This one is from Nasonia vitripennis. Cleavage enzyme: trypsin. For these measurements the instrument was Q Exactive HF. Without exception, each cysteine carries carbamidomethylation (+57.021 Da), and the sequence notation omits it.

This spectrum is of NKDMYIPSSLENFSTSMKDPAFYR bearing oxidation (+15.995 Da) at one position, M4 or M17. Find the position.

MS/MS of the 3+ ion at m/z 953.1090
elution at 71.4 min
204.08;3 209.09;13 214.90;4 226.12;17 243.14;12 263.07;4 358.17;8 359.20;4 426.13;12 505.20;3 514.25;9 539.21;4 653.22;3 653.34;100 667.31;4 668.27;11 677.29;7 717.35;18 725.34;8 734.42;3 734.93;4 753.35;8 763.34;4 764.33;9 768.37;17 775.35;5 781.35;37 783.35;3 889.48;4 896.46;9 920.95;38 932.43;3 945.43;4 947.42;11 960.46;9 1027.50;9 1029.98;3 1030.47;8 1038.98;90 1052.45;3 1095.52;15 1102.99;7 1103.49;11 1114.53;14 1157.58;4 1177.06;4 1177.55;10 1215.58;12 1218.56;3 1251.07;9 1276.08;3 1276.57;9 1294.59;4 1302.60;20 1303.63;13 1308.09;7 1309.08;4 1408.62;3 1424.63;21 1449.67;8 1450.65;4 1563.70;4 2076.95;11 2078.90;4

Site = M4; peptide = NKDM[Oxidation]YIPSSLENFSTSMKDPAFYR. What is seen for y18^2 at 1038.98, y19^2 at 1095.52 and y11 at 1302.60 fits M4 and does not fit M17.

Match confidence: very high
Peak assignments:
653.34 y5
1038.98 y18^2
781.35 b6
1302.60 y11
717.35 b6-CH4SO
768.37 y6
226.12 b2-NH3
1095.52 y19^2
1114.53 y9
243.14 b2
1215.58 y10
426.13 int(DM[Oxidation]Y)
2076.95 y18
668.27 b5
947.42 prec-NH3^3
1103.49 b19^2 iso1
1027.50 y8
896.46 y7
764.33 b6-NH3
514.25 y8^2
1276.57 b11-H2O
725.34 y12^2
1030.47 y18-NH3^2
1449.67 y12
358.17 b3
1102.99 b19^2
1308.09 y22^2
539.21 int(DM[Oxidation]YI)
1563.70 y13
263.07 int(DM[Oxidation])
1294.59 b11
1177.06 y20^2
763.34 b6-H2O
1276.08 y22-CH4SO^2
1408.62 b12
1029.98 y18-H2O^2
505.20 b4